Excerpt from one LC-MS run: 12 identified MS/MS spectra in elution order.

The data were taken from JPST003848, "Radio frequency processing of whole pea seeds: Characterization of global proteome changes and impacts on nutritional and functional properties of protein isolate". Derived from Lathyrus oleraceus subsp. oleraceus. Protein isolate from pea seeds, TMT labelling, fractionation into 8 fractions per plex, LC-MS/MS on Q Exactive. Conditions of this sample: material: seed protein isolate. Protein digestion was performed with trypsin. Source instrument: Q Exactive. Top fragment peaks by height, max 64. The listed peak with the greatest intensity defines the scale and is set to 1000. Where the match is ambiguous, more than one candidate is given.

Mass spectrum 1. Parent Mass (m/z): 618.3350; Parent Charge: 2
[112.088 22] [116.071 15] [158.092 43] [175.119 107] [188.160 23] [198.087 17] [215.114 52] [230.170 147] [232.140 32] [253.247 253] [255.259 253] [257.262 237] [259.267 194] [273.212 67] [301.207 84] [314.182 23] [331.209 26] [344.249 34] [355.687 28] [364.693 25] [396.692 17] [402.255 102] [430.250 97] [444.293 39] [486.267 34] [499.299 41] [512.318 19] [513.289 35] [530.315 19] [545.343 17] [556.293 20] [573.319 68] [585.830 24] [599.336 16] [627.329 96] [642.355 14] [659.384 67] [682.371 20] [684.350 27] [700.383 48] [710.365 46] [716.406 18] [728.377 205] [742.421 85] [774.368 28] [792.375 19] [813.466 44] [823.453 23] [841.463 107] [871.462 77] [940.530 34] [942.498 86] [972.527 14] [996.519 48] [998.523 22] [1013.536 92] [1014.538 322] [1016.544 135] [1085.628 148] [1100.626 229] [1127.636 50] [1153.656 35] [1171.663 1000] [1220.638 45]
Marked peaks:
* 175.12 = y1 +R
* 232.14 = y2 +G
* 331.21 = y3 +V
* 444.29 = y4 +L
* 545.34 = y5 +T
* 659.38 = y6 +N
* 301.21 = b1 +(tmt)-A
* 430.25 = b2 +E
* 792.38 = b5 +M(ox)NT
* 158.09 = y1-NH3
* 215.11 = y2-NH3
* 314.18 = y3-NH3
* 642.36 = y6-NH3
* 742.42 = y7-CH4SO
* 871.46 = y8-CH4SO
* 513.29 = b3-CH4SO
* 627.33 = b4-CH4SO
* 728.38 = b5-CH4SO
* 774.37 = b5-H2O
* 841.46 = b6-CH4SO
* 940.53 = b7-CH4SO
* 273.21 = a1
* 402.26 = a2
* 112.09 = immonium R-NH3
* 230.17 = whole tag
Match: (tmt)-AEM(ox)NTLVGR, probability 0.99
Precursor error: +1.0 ppm; Bonds covered: 8 of 8; From protein: Cupin type-1 domain-containing protein (KIW84_032049, A0A9D4XTC5); Organism: Pisum sativum; Observed mass: 1234.655 Da

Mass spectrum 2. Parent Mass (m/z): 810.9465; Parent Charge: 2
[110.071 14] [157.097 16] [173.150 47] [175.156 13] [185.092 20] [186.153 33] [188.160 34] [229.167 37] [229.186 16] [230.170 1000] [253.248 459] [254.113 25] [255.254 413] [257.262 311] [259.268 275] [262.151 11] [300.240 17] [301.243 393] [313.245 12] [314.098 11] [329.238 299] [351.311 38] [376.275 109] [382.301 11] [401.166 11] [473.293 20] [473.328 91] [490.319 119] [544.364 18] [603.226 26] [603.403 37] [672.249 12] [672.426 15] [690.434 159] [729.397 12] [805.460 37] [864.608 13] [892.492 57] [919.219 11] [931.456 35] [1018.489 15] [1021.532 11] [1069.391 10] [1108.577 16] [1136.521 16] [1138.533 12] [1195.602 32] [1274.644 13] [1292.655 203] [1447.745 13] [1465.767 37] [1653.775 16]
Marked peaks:
* 376.28 = y1 +K(tmt)
* 490.32 = y2 +N
* 603.40 = y3 +L
* 690.43 = y4 +S
* 805.46 = y5 +D
* 892.49 = y6 +S
* 1021.53 = y7 +E
* 1108.58 = y8 +S
* 1195.60 = y9 +S
* 1292.66 = y10 +P
* 329.24 = b1 +(tmt)-V
* 729.40 = b5
* 931.46 = b7 +SD
* 1018.49 = b8 +S
* 473.29 = y2-NH3
* 672.43 = y4-H2O
* 1274.64 = y10-H2O
* 301.24 = a1
* 401.17 = internal PSSE
* 603.23 = internal PSSESD
* 230.17 = whole tag
Match: (tmt)-VPSSESDSLNK(tmt), probability 0.99
Precursor error: +0.8 ppm; Bonds covered: 10 of 10; From protein: Phytocyanin domain-containing protein (KIW84_060719, A0A9D4W0E6); Organism: Pisum sativum; Observed mass: 1619.878 Da

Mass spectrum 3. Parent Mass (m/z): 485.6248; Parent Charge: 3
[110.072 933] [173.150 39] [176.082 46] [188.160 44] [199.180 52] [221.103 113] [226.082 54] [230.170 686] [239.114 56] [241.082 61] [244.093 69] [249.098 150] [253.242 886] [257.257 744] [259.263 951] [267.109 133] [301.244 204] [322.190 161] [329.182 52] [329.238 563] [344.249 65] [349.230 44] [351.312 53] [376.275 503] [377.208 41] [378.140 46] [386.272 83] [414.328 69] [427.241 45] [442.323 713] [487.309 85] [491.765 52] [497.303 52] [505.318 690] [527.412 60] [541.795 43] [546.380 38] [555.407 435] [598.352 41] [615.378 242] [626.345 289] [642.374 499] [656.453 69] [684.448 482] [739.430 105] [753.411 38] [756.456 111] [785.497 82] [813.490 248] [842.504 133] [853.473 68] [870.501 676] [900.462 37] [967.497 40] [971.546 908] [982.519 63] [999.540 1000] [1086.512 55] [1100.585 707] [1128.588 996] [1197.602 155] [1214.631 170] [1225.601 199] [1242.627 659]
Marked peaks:
* 376.28 = y1 +K(tmt)
* 505.32 = y2 +E
* 642.37 = y3 +H
* 900.46 = y5 +EE
* 329.24 = b1 +(tmt)-V
* 442.32 = b2 +L
* 555.41 = b3 +L
* 684.45 = b4 +E
* 813.49 = b5 +E
* 487.31 = y2-H2O
* 753.41 = y4-H2O
* 377.21 = y4-H2O++
* 301.24 = a1
* 414.33 = a2
* 527.41 = a3
* 656.45 = a4
* 785.50 = a5
* 110.07 = immonium H
* 230.17 = whole tag
Match: (tmt)-VLLEEHEK(tmt), probability 0.99
Precursor error: -1.4 ppm; Bonds covered: 7 of 7; Observed mass: 1453.853 Da

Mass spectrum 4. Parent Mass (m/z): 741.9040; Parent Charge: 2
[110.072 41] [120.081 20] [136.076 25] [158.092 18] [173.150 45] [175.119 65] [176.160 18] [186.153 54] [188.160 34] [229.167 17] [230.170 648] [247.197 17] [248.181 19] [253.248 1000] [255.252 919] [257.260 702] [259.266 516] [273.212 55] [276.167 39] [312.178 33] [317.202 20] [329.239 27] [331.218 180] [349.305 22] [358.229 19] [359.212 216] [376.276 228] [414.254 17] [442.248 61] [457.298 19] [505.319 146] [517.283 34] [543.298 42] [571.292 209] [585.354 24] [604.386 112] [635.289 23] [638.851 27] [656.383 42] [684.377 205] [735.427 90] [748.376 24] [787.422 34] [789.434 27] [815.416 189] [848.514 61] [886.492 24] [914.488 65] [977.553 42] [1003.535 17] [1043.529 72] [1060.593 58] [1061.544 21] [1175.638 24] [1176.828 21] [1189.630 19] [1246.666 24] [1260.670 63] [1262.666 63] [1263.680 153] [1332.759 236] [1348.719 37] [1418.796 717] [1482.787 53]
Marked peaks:
* 376.28 = y1 +K(tmt)
* 505.32 = y2 +E
* 604.39 = y3 +V
* 735.43 = y4 +M
* 848.51 = y5 +L
* 977.55 = y6 +E
* 359.21 = b1 +(tmt)-E
* 635.29 = b3 +M(ox)E
* 748.38 = b4 +L
* 1060.59 = y7-CH4SO
* 442.25 = b2-CH4SO
* 571.29 = b3-CH4SO
* 684.38 = b4-CH4SO
* 815.42 = b5-CH4SO
* 914.49 = b6-CH4SO
* 1043.53 = b7-CH4SO
* 331.22 = a1
* 1482.79 = precursor
* 230.17 = whole tag
Match: (tmt)-EM(ox)ELMVEK(tmt), probability 0.90
Precursor error: +4.0 ppm; Bonds covered: 7 of 7; From protein: dihydropyrimidinase (KIW84_020585, A0A9D4Y6S0); Organism: Pisum sativum; Observed mass: 1481.793 Da

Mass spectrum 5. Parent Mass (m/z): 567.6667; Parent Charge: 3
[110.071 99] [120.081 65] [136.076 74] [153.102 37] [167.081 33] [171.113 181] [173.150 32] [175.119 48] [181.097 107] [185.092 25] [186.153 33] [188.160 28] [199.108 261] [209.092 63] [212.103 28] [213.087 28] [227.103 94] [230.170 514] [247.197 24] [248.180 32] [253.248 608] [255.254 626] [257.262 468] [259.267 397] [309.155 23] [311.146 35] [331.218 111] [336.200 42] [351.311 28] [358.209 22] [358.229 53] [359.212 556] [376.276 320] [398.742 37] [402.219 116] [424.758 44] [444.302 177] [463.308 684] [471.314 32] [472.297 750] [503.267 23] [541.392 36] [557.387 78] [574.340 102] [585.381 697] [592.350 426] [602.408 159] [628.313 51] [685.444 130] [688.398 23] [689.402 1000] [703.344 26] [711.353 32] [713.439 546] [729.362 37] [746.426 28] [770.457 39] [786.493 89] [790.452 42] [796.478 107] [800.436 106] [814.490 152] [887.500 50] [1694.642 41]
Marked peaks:
* 376.28 = y1 +K(tmt)
* 463.31 = y2 +S
* 592.35 = y3 +E
* 689.40 = y4 +P
* 790.45 = y5 +T
* 887.50 = y6 +P
* 359.21 = b1 +(tmt)-E
* 472.30 = b2 +I
* 585.38 = b3 +L
* 713.44 = b4 +Q
* 814.49 = b5 +T
* 574.34 = y3-H2O
* 336.20 = y4-H2O++
* 796.48 = b5-H2O
* 331.22 = a1
* 444.30 = a2
* 557.39 = a3
* 685.44 = a4
* 786.49 = a5
* 171.11 = internal TP-CO
* 181.10 = internal TP-H2O
* 199.11 = internal TP
* 209.09 = internal PE-H2O
* 227.10 = internal PE
* 230.17 = whole tag
Match: (tmt)-EILQTPTPESK(tmt), probability 0.99
Precursor error: +1.2 ppm; Bonds covered: 10 of 10; From protein: TOM1-like protein 2 (KIW84_032041, A0A9D5B1P8); Organism: Pisum sativum; Observed mass: 1699.978 Da

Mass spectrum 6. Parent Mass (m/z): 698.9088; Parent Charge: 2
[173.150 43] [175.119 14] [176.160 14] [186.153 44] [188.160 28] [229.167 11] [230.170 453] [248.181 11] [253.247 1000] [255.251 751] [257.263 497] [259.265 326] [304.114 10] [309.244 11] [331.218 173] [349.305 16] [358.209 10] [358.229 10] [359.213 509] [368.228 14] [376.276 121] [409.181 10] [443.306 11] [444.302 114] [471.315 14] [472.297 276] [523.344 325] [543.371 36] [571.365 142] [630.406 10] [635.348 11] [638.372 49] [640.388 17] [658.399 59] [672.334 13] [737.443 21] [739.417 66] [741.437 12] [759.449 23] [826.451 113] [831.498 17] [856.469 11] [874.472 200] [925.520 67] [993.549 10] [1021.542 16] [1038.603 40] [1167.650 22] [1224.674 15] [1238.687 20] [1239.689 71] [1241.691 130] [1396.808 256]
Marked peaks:
* 376.28 = y1 +K(tmt)
* 523.34 = y2 +F
* 638.37 = y3 +D
* 739.42 = y4 +T
* 826.45 = y5 +S
* 925.52 = y6 +V
* 1038.60 = y7 +I
* 359.21 = b1 +(tmt)-E
* 472.30 = b2 +I
* 571.37 = b3 +V
* 658.40 = b4 +S
* 759.45 = b5 +T
* 874.47 = b6 +D
* 1021.54 = b7 +F
* 640.39 = b4-H2O
* 741.44 = b5-H2O
* 856.47 = b6-H2O
* 331.22 = a1
* 444.30 = a2
* 543.37 = a3
* 630.41 = a4
* 993.55 = a7
* 1396.81 = precursor
* 304.11 = internal STD
* 230.17 = whole tag
Match: (tmt)-EIVSTDFK(tmt), probability 0.99
Precursor error: +1.1 ppm; Bonds covered: 7 of 7; From protein: Serpin domain-containing protein (KIW84_051541, A0A9D4WMC9); Organism: Pisum sativum; Observed mass: 1395.803 Da

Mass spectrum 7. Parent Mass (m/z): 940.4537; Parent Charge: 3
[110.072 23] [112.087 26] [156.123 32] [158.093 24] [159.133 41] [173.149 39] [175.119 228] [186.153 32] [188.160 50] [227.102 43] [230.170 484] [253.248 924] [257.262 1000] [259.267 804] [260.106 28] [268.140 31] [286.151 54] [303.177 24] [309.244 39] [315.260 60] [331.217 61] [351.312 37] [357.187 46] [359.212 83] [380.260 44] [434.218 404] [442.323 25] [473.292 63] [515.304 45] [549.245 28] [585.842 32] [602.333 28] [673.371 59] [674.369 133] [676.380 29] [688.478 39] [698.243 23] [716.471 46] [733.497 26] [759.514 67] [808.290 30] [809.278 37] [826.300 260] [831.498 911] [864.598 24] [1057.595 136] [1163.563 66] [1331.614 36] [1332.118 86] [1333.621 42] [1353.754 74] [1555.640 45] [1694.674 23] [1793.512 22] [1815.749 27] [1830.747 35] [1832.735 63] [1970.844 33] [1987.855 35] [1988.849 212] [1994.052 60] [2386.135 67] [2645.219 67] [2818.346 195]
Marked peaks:
* 175.12 = y1 +R
* 303.18 = y2 +Q
* 434.22 = y3 +M
* 549.25 = y4 +D
* 698.24 = y5 +C[+45.9877]
* 826.30 = y6 +Q
* 1988.85 = y14
* 359.21 = b1 +[+229.1629]-E
* 716.47 = b2 +K[+229.1629]
* 831.50 = b3 +D
* 1057.60 = b5 +PE
* 585.84 = b6++ +L
* 1994.05 = b11
* 2386.14 = b14 +QC[+45.9877]D
* 2645.22 = b16 +MQ
* 158.09 = y1-NH3
* 286.15 = y2-NH3
* 808.29 = y6-H2O
* 809.28 = y6-NH3
* 1970.84 = y14-H2O
* 331.22 = a1
* 688.48 = a2
* 112.09 = immonium R-NH3
* 230.17 = whole tag
Match: [+229.1629]-EK[+229.1629]DPELTTC[+45.9877]K[+229.1629]DQC[+45.9877]DMQR, probability 0.90
From protein: p54 protein (p54, O49927); Organism: Pisum sativum; Observed mass: 2818.339 Da

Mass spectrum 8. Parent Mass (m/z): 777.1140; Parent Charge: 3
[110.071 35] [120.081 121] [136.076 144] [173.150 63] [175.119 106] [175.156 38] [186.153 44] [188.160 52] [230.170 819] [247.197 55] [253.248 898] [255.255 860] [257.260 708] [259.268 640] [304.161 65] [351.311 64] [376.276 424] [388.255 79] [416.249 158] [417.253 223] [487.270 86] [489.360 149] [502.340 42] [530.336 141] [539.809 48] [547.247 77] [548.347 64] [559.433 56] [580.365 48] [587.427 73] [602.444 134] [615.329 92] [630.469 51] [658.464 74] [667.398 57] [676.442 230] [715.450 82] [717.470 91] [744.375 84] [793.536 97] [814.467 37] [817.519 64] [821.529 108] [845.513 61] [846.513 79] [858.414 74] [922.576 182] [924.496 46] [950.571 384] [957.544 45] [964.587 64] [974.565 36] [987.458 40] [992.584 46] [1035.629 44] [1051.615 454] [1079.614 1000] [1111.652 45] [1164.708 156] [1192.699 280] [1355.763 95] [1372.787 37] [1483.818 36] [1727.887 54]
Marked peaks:
* 376.28 = y1 +K(tmt)
* 489.36 = y2 +I
* 602.44 = y3 +L
* 717.47 = y4 +D
* 846.51 = y5 +E
* 974.57 = y6 +Q
* 587.43 = b1 +(tmt)-K(tmt)
* 658.46 = b2 +A
* 821.53 = b3 +Y
* 950.57 = b4 +E
* 1079.61 = b5 +E
* 1192.70 = b6 +I
* 1355.76 = b7 +Y
* 1483.82 = b8 +Q
* 1727.89 = b10 +ED
* 957.54 = y6-NH3
* 559.43 = a1
* 630.47 = a2
* 793.54 = a3
* 922.58 = a4
* 1051.62 = a5
* 1164.71 = a6
* 136.08 = immonium Y
* 230.17 = whole tag
Match: (tmt)-K(tmt)AYEEIYQEDLIK(tmt), probability 0.99
Precursor error: +0.7 ppm; Bonds covered: 12 of 12; From protein: Annexin (KIW84_044884, A0A9D4XMD3); Organism: Pisum sativum; Observed mass: 2328.320 Da

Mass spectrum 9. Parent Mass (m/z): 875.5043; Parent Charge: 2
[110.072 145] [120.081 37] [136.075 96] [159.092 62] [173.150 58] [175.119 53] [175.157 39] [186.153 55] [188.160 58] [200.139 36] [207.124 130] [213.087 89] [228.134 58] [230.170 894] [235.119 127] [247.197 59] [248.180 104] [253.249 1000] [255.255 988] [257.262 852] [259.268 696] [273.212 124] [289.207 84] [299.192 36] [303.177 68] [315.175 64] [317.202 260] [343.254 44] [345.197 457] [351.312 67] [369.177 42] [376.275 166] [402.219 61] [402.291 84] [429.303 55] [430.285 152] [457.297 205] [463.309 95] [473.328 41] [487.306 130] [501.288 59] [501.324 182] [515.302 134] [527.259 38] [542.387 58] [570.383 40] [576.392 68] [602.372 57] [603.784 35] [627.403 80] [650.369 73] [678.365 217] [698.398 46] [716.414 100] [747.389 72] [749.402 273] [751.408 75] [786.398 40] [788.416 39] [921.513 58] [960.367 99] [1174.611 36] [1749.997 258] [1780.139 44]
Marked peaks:
* 376.28 = y1 +K(tmt)
* 463.31 = y2 +S
* 576.39 = y3 +L
* 921.51 = y6 +SEE
* 317.20 = b1 +(tmt)-S
* 430.29 = b2 +L
* 501.32 = b3 +A
* 602.37 = b4 +T
* 716.41 = b5 +N
* 1174.61 = b9
* 698.40 = b5-H2O
* 289.21 = a1
* 402.29 = a2
* 473.33 = a3
* 1750.00 = precursor
* 230.17 = whole tag
Match: (tmt)-SLATNLSEELSK(tmt), probability 0.90
Precursor error: +0.8 ppm; Bonds covered: 9 of 11; From protein: Chalcone-flavonone isomerase family protein (KIW84_052157, A0A9D5AEJ6); Organism: Pisum sativum; Observed mass: 1748.994 Da

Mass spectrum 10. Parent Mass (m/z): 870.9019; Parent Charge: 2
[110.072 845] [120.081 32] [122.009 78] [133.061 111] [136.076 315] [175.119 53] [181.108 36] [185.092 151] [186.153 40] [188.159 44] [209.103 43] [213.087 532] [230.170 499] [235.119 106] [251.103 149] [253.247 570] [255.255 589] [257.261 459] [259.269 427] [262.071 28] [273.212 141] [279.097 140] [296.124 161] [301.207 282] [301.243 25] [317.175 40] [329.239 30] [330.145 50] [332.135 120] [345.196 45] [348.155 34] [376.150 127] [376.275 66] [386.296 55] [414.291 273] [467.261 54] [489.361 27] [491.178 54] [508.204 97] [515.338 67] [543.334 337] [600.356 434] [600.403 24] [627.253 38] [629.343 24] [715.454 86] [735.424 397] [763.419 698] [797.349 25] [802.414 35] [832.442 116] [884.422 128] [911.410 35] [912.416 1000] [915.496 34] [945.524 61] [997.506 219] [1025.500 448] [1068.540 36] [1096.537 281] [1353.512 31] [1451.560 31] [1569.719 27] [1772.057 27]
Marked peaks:
* 133.06 = y1 +N
* 296.12 = y2 +Y
* 508.20 = y4 +PD
* 301.21 = b1 +[+229.1629]-A
* 414.29 = b2 +L
* 543.33 = b3 +E
* 600.36 = b4 +G
* 763.42 = b5 +Y
* 912.42 = b6 +C[+45.9877]
* 1025.50 = b7 +L
* 1096.54 = b8 +A
* 279.10 = y2-NH3
* 491.18 = y4-NH3
* 627.25 = y5-H2O
* 273.21 = a1
* 386.30 = a2
* 515.34 = a3
* 735.42 = a5
* 884.42 = a6
* 997.51 = a7
* 1068.54 = a8
* 181.11 = internal AH-CO
* 185.09 = internal PD-CO
* 209.10 = internal AH
* 213.09 = internal PD
* 235.12 = internal HP
* 376.15 = internal PDY
* 110.07 = immonium H
* 136.08 = immonium Y
* 230.17 = whole tag
Match: [+229.1629]-ALEGYC[+45.9877]LAHPDYN, probability 0.90
Observed mass: 1739.789 Da

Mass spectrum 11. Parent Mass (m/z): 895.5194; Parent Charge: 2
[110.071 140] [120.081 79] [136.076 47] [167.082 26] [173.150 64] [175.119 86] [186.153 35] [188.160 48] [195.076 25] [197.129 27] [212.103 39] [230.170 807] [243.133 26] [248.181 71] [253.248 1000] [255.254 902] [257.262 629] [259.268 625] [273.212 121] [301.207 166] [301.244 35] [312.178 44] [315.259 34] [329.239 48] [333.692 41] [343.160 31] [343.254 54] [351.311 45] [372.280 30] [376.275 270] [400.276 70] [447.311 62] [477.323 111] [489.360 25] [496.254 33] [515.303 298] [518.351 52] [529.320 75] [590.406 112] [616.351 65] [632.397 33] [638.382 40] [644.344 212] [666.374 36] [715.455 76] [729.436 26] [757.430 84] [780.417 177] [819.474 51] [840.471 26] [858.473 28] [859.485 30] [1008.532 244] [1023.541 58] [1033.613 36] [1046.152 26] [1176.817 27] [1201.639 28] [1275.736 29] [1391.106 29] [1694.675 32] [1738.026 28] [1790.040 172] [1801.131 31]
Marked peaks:
* 376.28 = y1 +K(tmt)
* 477.32 = y2 +T
* 590.41 = y3 +I
* 819.47 = y5 +ND
* 1033.61 = y7 +TL
* 1275.74 = y9 +EI
* 301.21 = b1 +(tmt)-A
* 400.28 = b2 +V
* 515.30 = b3 +D
* 644.34 = b4 +E
* 757.43 = b5 +I
* 858.47 = b6 +T
* 840.47 = b6-H2O
* 273.21 = a1
* 372.28 = a2
* 616.35 = a4
* 729.44 = a5
* 1790.04 = precursor
* 343.16 = internal LND
* 230.17 = whole tag
Match: (tmt)-AVDEITLNDITK(tmt), probability 0.99
Precursor error: +0.2 ppm; Bonds covered: 10 of 11; From protein: Complex III subunit II (KIW84_045995, A0A9D4XLW6); Organism: Pisum sativum; Observed mass: 1789.024 Da

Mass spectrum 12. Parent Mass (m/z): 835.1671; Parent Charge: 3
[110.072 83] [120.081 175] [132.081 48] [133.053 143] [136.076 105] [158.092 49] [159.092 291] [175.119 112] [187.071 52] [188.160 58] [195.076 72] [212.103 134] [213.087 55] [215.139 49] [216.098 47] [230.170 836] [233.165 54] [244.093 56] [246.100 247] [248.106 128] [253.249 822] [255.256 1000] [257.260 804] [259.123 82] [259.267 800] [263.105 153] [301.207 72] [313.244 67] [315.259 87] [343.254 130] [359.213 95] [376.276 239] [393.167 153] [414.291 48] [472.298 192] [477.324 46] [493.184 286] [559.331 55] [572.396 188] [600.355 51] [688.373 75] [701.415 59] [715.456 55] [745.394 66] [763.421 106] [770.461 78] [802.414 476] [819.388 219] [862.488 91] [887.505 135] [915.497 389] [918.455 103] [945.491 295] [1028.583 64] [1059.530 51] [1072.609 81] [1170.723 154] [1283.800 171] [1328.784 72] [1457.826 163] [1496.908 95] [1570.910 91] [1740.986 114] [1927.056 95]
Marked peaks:
* 376.28 = y1 +K(tmt)
* 477.32 = y2 +T
* 359.21 = b1 +(tmt)-E
* 472.30 = b2 +L
* 1328.78 = b8
* 1457.83 = b9 +E
* 1570.91 = b10 +L
* 230.17 = whole tag
Match: (tmt)-ELIVGK(tmt)DDELLLTETK(tmt), probability 0.90
Precursor error: +1.2 ppm; Bonds covered: 7 of 15; From protein: NAD(P)-binding domain-containing protein (KIW84_076528, A0A9D5A2H6); Organism: Pisum sativum; Observed mass: 2502.479 Da